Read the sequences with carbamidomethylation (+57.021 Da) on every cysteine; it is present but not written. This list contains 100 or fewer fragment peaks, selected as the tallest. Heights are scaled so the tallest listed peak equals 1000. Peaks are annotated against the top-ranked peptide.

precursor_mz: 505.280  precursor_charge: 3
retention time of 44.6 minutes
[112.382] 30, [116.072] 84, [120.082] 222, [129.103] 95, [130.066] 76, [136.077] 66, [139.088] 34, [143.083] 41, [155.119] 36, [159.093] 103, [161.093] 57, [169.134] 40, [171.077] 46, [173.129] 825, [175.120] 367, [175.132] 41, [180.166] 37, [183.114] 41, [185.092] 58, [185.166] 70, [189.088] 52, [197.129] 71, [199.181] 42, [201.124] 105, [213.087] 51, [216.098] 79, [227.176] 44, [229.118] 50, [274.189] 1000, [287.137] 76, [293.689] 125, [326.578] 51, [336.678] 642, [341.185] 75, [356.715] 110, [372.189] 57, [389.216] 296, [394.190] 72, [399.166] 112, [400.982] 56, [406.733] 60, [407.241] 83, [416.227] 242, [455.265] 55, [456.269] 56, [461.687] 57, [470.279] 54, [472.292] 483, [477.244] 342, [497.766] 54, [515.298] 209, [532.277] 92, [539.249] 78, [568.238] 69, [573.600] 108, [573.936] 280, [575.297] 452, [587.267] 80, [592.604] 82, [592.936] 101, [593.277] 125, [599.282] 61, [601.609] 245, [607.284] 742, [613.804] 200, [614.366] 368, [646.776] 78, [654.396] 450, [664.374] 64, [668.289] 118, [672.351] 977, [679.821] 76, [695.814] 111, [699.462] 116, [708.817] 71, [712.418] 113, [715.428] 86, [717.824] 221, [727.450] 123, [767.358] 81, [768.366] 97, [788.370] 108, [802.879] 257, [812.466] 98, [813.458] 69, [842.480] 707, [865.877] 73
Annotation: 175.120 -> y1+; 274.189 -> y2+; 389.216 -> y3+; 575.297 -> y4+; 672.351 -> y5+; 336.678 -> y5++; 394.190 -> y6++; 189.088 -> b2+; 416.227 -> b4+; 515.298 -> b5+; 614.366 -> b6+; 727.450 -> b7+; 842.480 -> b8+; 372.189 -> y3-NH3+; 171.077 -> b2-H2O+; 161.093 -> a2+; 185.092 -> internal DP-CO; 201.124 -> internal LD-CO; 213.087 -> internal DP; 229.118 -> internal LD; 399.166 -> internal DPW; 159.093 -> imm(W)
Possible sequences: {"STARVVLDPWDVR": "high"}
Modified residues: none
Intensity explained: 43%
Backbone bonds with an ion: 10 of 12
Measured neutral mass: 1512.818 Da

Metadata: organism=Homo sapiens. Proteins were digested with trypsin. The spectra were recorded with HCD fragmentation.